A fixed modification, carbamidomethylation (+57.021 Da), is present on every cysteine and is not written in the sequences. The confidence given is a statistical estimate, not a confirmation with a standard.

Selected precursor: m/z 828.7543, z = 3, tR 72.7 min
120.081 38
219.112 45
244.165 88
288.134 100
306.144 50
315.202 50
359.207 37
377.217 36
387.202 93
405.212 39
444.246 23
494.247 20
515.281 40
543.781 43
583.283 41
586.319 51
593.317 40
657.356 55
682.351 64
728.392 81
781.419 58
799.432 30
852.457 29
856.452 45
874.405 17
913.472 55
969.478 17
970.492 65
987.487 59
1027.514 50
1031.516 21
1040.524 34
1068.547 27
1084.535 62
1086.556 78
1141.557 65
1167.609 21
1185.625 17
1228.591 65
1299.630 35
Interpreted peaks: 288.134: b(3)-H2O, 387.202: b(4)-H2O, 244.165: y(2), 728.392: y(8), 1086.556: b(13), 970.492: y(12), 1141.557: y(15), 1228.591: y(16), 1084.535: y(14), 987.487: b(12), 781.419: y(9)-H2O, 913.472: y(11), 657.356: y(7), 586.319: y(6), 315.202: y(3), 1027.514: y(13), 306.144: b(3), 219.112: b(2), 856.452: y(10), 515.281: y(5), 405.212: b(4), 120.081: Imm-F, 377.217: a(4), 1299.630: y(17), 1040.524: y(27)²⁺, 799.432: y(9), 1068.547: b(13)-H2O, 444.246: y(4), 1031.516: y(27)-H2O²⁺, 1167.609: b(14)-H2O, 1185.625: b(14), 874.405: b(11), 969.478: b(12)-H2O
Possible peptides:
#1 FASVPSGGGGGIVVASGGGGGGAAAAAEAPK: 0.99
Modified residues: none | Formula: C106H170N32O37 | Monoisotopic mass: 2483.2405 Da | Error: +0.2 ppm | Matched intensity: 85% | Neutral mass: 2483.241 Da | Order not fixed by the main ion series: F1-A2, P5-G11, P30-K31

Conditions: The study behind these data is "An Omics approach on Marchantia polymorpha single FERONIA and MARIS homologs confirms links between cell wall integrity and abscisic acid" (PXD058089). Organism of origin: Marchantia polymorpha. Recorded for this sample: run type: fraction series; material: thallus with rhizoids; pooled conditions: Tak-1, Tak-2, Mpfer-1, Mpmri-1; extract: strong cation exchange fractionation; fraction: SCX fraction 5. The enzyme used for digestion was trypsin. Fragment spectra were generated by HCD and measured on Q Exactive Plus.